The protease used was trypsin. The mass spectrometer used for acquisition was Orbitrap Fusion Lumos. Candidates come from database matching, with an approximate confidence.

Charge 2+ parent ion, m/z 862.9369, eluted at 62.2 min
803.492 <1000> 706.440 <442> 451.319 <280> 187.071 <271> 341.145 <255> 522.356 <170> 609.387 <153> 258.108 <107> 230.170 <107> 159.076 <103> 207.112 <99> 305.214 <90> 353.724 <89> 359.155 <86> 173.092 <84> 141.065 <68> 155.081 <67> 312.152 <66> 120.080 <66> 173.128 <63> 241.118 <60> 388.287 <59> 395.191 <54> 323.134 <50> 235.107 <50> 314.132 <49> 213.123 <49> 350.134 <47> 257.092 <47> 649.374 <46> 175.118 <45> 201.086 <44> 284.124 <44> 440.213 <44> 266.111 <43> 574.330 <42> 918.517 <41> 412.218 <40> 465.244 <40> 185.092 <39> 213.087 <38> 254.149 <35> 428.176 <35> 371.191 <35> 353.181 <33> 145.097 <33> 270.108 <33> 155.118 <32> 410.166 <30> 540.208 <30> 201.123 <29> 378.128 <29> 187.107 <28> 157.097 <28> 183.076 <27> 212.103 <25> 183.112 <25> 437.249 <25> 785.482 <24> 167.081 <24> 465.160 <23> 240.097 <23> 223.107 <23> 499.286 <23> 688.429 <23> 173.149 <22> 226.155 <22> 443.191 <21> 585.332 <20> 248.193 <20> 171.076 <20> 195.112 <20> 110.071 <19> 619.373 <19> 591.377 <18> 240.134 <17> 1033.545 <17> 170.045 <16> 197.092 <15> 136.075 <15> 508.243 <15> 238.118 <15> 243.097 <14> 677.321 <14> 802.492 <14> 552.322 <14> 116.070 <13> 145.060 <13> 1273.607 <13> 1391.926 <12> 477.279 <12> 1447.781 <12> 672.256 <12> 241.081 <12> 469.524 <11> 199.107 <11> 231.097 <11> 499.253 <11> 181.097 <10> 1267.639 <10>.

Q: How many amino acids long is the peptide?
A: Residue count: 14.

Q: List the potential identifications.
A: GEATVSFDDPPSAK(+304.21) (confidence 99%)

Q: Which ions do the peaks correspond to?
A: y1 (451.319), y2 (522.356), y3 (609.387), y4 (706.440), y5 (803.492), y6 (918.517), y7 (1033.545), y9 (1267.639), b2 (187.071), b3 (258.108), b4 (359.155), y3-H2O (591.377), y4-H2O (688.429), y5-H2O (785.482), b3-H2O (240.097), b4-H2O (341.145), b5-H2O (440.213), a2 (159.076), internal AT-CO (145.097), internal AT-H2O (155.081), internal PS-CO (157.097), internal PS-H2O (167.081), internal AT (173.092), internal TV-CO (173.128), internal EA-H2O (183.076), internal TV-H2O (183.112), internal PS (185.092), internal VS (187.107), internal PP (195.112), internal EA (201.086), internal TV (201.123), internal SF-CO (207.112), internal DP (213.087), internal SF (235.107), internal SFD (350.134), internal PPSA (353.181), internal FDD (378.128), internal SFDD (465.160), imm. F (120.080), intact tag (305.214)